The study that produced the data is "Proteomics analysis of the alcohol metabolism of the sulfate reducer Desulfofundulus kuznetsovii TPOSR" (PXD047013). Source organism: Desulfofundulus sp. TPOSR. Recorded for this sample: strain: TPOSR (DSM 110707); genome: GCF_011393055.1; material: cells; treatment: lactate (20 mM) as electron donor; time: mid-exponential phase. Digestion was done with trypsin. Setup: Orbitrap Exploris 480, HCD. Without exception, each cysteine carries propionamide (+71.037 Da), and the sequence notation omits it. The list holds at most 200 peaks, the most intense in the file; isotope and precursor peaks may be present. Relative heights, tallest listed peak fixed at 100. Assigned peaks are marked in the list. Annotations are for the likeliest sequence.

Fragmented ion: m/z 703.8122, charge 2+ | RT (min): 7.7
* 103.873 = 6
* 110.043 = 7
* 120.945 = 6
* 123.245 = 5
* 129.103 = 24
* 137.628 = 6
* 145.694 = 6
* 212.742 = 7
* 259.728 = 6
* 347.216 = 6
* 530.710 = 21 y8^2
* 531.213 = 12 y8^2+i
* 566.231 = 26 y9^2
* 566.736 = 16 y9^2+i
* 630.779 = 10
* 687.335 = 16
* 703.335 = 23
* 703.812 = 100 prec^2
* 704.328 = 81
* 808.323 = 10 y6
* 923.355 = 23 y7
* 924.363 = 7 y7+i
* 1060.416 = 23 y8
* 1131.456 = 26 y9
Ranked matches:
  FKAHDEENSCR: highly likely
Explained intensity: 56%; Bonds covered: 4 of 10; Protein match: Small ribosomal subunit protein uS17 (rpsQ, A0A6N7IMN7); Neutral mass: 1405.610 Da